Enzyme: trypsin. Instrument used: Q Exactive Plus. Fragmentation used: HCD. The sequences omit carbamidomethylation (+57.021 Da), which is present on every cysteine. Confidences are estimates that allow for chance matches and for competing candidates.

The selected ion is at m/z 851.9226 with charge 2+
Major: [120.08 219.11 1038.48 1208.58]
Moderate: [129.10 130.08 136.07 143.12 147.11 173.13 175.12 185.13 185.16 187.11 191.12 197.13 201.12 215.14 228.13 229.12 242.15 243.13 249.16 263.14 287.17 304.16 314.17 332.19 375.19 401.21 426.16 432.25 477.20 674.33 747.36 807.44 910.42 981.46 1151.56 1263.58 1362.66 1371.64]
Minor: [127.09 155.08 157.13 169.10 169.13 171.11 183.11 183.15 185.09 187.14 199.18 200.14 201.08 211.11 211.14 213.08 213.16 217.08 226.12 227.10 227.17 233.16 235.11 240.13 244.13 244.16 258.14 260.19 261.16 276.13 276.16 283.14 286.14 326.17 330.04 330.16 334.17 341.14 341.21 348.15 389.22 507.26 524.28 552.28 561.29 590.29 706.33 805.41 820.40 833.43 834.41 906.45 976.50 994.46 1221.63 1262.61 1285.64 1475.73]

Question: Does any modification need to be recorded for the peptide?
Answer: The answer is no.

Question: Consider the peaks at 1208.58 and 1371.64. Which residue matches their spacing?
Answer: With a residue mass of 163.06, tyrosine (Y) matches the gap of 163.06.

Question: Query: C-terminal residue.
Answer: That is arginine (R).

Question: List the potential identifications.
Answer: AFLYGLGAYGEEGVTR - very high

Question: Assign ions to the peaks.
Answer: Imm-F = 120.08; Imm-Y = 136.07; int(GL-CO) = 143.12; int(GL) = 171.11; int(VT-CO) = 173.13; y1 = 175.12; int(VT-H2O) = 183.11; a2 = 191.12; int(VT) = 201.12; b2 = 219.11; int(GLG) = 228.13; int(FL-CO) = 233.16; int(AY) = 235.11; int(GVT-H2O) = 240.13; int(LGA) = 242.15; int(GVT) = 258.14; int(FL) = 261.16; y2 = 276.16; int(EGV) = 286.14; b3 = 332.19; int(LYG) = 334.17; y4 = 432.25; a5 = 524.28; b5 = 552.28; y5 = 561.29; y7 = 747.36; y8 = 910.42; y9 = 981.46; y10 = 1038.48; y11 = 1151.56; y12 = 1208.58; y13 = 1371.64